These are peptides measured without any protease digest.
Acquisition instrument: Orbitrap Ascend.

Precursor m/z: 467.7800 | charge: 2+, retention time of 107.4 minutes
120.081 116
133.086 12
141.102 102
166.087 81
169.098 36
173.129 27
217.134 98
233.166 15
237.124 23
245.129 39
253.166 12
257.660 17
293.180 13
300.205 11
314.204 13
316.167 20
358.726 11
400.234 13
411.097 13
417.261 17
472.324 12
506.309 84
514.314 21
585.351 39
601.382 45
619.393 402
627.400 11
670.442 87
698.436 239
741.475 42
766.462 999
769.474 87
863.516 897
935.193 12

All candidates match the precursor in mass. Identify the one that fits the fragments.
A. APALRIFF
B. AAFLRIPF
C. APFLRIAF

C. Matches (b and y ions) = 5 for A, 3 for B and 12 for C.

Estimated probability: 99%
Fragment annotation: 120.081 is imm F, 141.102 is a2+, 166.087 is y1+, 169.098 is b2+, 217.134 is internal PF-CO, 237.124 is y2+, 245.129 is internal PF, 293.180 is b5++, 316.167 is b3+, 417.261 is internal FLR, 506.309 is y4+, 514.314 is internal PFLR, 585.351 is b5+, 619.393 is y5+, 627.400 is internal PFLRI, 670.442 is a6+, 698.436 is b6+, 741.475 is a7+, 766.462 is y6+, 769.474 is b7+, 863.516 is y7+